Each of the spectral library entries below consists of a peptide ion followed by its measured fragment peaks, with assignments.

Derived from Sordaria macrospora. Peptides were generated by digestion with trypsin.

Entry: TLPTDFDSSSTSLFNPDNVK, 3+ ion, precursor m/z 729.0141
159.091 ... 3
171.076 ... 4
171.113 ... 6 (int. PT-CO)
173.129 ... 6 (int. SL-CO)
175.119 ... 3
187.144 ... 86 (a2)
199.108 ... 5 (int. PT)
201.124 ... 5 (int. SL)
215.139 ... 23 (b2)
233.164 ... 5
240.098 ... 3
246.182 ... 5 (y2)
258.110 ... 3
262.119 ... 10 (int. FN)
296.125 ... 5 (int. PTD-H2O)
314.135 ... 16 (int. PTD)
327.129 ... 16 (int. NPD)
360.225 ... 13 (y3)
398.204 ... 7
410.162 ... 2
426.198 ... 9 (int. PDNV)
433.210 ... 4
451.678 ... 4
461.201 ... 7 (int. PTDF)
475.249 ... 5 (y4)
495.196 ... 8
504.201 ... 5
540.240 ... 6
555.274 ... 7 (y5-NH3)
572.304 ... 100 (y5)
576.231 ... 30 (int. PTDFD)
645.249 ... 6
663.254 ... 9
669.314 ... 8 (y6-NH3)
670.277 ... 2
686.346 ... 51 (y6)
687.320 ... 10
714.269 ... 4
732.277 ... 8
750.286 ... 7
801.301 ... 5
819.310 ... 8
833.415 ... 94 (y7)
837.325 ... 4
844.389 ... 3
902.348 ... 7
920.362 ... 7
946.500 ... 26 (y8)
971.374 ... 3
989.379 ... 14
1007.392 ... 14
1033.531 ... 26 (y9)
1056.460 ... 3
1057.458 ... 3
1058.461 ... 3
1102.459 ... 5
1120.472 ... 4
1134.571 ... 10 (y10)
1203.519 ... 6
1221.565 ... 8
1308.626 ... 5 (y12)
1395.651 ... 3
1510.679 ... 3
2213.658 ... 6
Match confidence: secure